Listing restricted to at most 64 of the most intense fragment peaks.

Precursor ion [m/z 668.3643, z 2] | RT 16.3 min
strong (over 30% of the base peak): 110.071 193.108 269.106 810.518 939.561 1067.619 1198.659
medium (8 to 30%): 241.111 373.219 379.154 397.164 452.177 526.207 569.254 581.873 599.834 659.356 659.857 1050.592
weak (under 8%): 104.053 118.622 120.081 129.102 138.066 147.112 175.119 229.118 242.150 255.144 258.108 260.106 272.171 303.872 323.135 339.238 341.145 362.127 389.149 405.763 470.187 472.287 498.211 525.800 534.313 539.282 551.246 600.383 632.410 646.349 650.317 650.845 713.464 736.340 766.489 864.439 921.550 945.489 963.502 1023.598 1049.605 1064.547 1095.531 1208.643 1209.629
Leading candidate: HMQEPLKVTPR [99%]
Mods: none | Theoretical neutral mass: 1334.7129 Da | Mass error: +0.9 ppm | Explained intensity: 79% | From protein: Microtubule-associated protein 1A (MAP1A, P78559) | Protein positions: 684-694 | Protein's organism: Homo sapiens | Neutral mass: 1334.714 Da
Identified fragments:
- M immonium, 104.053
- H immonium, 110.071
- y_1, 175.119
- a_2, 241.111
- y_2-NH3, 255.144
- int(QE), 258.108
- int(MQ), 260.106
- b_2, 269.106
- y_2, 272.171
- int(PLK), 339.238
- y_3, 373.219
- b_3-H2O, 379.154
- int(MQE), 389.149
- b_3, 397.164
- y_7 2+, 405.763
- y_4, 472.287
- a_4, 498.211
- y_9-NH3 2+, 525.800
- b_4, 526.207
- y_9 2+, 534.313
- y_10 2+, 599.834
- y_5, 600.383
- prec-H2O 2+, 659.356
- prec-H2O 2+ 13C, 659.857
- y_6, 713.464
- b_6, 736.340
- y_7, 810.518
- b_7, 864.439
- y_8-H2O, 921.550
- y_8, 939.561
- b_8-H2O, 945.489
- b_8, 963.502
- y_9-H2O, 1049.605
- y_9-NH3, 1050.592
- b_9, 1064.547
- y_9, 1067.619
- y_10, 1198.659

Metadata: Species: Homo sapiens. Sample conditions: material: right atrium biopsy; clinical group: mitral valve regurgitation; fraction: 10. The proteins underwent trypsin digestion. Spectra were acquired by HCD fragmentation; the instrument was Q Exactive.